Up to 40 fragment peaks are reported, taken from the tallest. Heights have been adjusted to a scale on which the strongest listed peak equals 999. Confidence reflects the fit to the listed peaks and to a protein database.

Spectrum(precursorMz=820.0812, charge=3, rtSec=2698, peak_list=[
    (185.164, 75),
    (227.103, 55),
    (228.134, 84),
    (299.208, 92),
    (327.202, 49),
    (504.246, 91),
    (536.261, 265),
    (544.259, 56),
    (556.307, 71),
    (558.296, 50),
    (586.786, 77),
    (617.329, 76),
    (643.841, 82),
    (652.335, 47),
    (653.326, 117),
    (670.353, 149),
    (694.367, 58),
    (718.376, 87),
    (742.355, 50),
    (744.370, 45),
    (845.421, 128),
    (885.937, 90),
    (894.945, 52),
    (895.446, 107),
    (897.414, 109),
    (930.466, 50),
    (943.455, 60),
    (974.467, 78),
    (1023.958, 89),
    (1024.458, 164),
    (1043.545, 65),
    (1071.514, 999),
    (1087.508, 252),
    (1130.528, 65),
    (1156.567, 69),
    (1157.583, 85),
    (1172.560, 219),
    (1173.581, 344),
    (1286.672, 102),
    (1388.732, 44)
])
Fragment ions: no assignments
Candidate: no peptide assigned
Neutral mass: 2457.222 Da

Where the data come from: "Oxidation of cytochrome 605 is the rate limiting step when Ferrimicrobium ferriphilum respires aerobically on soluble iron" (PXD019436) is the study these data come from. organism=Ferrimicrobium acidiphilum DSM 19497. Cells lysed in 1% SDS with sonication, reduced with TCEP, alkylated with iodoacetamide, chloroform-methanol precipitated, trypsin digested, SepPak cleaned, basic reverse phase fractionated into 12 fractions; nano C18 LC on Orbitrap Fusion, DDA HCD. Recorded for this sample: strain: DSM 19497; material: cells. The protein sample was treated with trypsin for digestion. How were the spectra acquired? On Orbitrap Fusion, using HCD.